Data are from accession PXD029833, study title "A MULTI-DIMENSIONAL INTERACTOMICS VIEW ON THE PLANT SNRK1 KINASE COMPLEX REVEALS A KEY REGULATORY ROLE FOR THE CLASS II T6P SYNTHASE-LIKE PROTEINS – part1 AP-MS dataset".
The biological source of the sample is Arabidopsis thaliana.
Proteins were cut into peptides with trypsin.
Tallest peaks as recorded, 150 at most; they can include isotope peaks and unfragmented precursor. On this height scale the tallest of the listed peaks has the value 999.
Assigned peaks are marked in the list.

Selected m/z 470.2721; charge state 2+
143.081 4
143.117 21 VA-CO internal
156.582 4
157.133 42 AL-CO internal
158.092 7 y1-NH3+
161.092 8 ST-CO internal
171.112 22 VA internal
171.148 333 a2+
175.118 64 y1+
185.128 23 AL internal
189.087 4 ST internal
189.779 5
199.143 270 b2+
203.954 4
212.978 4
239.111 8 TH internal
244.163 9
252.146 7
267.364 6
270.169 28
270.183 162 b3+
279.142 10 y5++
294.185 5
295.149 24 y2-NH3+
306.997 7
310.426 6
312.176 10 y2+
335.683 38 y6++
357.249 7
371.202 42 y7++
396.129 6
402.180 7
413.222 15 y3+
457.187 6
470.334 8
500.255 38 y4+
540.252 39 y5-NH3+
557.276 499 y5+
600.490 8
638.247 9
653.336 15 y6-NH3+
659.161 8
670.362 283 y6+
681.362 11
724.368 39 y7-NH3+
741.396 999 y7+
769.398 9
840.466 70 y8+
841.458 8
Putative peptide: VVALGSTHR
Certainty: 99%
Calculated mass: 938.5298 Da; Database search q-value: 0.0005; Measured neutral mass: 938.530 Da